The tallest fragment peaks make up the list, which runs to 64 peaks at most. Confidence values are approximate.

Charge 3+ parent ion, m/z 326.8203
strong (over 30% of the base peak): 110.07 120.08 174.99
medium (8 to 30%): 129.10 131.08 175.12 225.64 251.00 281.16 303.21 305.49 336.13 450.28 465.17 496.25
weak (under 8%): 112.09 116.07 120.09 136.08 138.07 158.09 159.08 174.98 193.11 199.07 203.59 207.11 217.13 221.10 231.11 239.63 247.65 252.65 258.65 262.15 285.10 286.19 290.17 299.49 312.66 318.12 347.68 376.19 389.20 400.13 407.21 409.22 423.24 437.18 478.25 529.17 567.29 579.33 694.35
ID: HM(ox)DEFKR (confident, 99%)
Modifications: oxidation on M2 | Calculated mass: 977.4389 Da | Precursor error: +0.2 ppm | Protein match: Laminin subunit gamma-2 (LAMC2, Q13753) | Position in protein: 888-894 | Precursor neutral mass: 977.439 Da
Peak identities:
- 175.12: y1
- 303.21: y2
- 450.28: y3
- 225.64: y3^2
- 579.33: y4
- 290.17: y4^2
- 694.35: y5
- 347.68: y5^2
- 285.10: b2
- 400.13: b3
- 529.17: b4
- 158.09: y1-NH3
- 286.19: y2-NH3
- 217.13: y3-NH3^2
- 281.16: y4-H2O^2
- 221.10: b2-CH4SO
- 336.13: b3-CH4SO
- 465.17: b4-CH4SO
- 305.49: parent-CH4SO^3
- 110.07: Imm-H
- 112.09: Imm-R-NH3
- 120.08: Imm-F

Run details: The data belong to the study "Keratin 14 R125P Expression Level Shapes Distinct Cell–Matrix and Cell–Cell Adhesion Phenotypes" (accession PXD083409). Source organism: Homo sapiens. Conditions of this sample: material: integrin adhesion complexes from keratinocytes; time: 72 h culture; extract: DTBP-crosslinked integrin adhesion complex isolation, in-gel trypsin digestion. The sample was digested using trypsin. These spectra were measured on Q Exactive HF.